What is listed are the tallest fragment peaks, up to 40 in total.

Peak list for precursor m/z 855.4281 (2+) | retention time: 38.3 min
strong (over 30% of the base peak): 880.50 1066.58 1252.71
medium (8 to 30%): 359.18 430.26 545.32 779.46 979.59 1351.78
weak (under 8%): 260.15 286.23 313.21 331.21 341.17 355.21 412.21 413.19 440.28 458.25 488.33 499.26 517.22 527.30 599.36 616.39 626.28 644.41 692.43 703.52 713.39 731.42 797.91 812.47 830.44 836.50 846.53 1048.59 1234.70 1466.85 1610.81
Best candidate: VGSDVWSVTSFGELAR [0.99]
PTMs: none | Elemental formula: C76H116N20O25 | Theoretical neutral mass: 1708.8420 Da | Precursor error: -0.2 ppm | Explained intensity: 93% | Backbone bonds with an ion: 11 of 15 | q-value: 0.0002 | Measured neutral mass: 1708.842 Da | Order not shown by the fragments: G2-S3, E13-R16
Marked peaks: {"331.21": "a4", "341.17": "b4-H2O", "359.18": "b4", "430.26": "a5", "440.28": "b5-H2O", "458.25": "b5", "488.33": "y4", "527.30": "y5-H2O", "545.32": "y5", "616.39": "a6", "626.28": "b6-H2O", "644.41": "b6", "692.43": "y6", "703.52": "a7", "713.39": "b7-H2O", "731.42": "b7", "779.46": "y7", "812.47": "b8-H2O", "830.44": "b8", "846.53": "parent-H2O++", "880.50": "y8", "979.59": "y9", "1048.59": "y10-H2O", "1066.58": "y10", "1234.70": "y11-H2O", "1252.71": "y11", "1351.78": "y12", "1466.85": "y13", "1610.81": "y15"}

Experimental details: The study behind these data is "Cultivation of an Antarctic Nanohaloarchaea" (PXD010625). Sample details: run type: fraction series; organism: Candidatus Nanohaloarchaeum antarcticus with Halorubrum lacusprofundi (enrichment co-culture); material: cells (whole cell protein extract); extract: SDS-PAGE gel slice, in-gel trypsin digest; fraction: gel slice 95-175 kDa. The peptides result from digestion with trypsin. Instrument of acquisition: Orbitrap Fusion Lumos. Fragment m/z values are accurate only to about 0.5.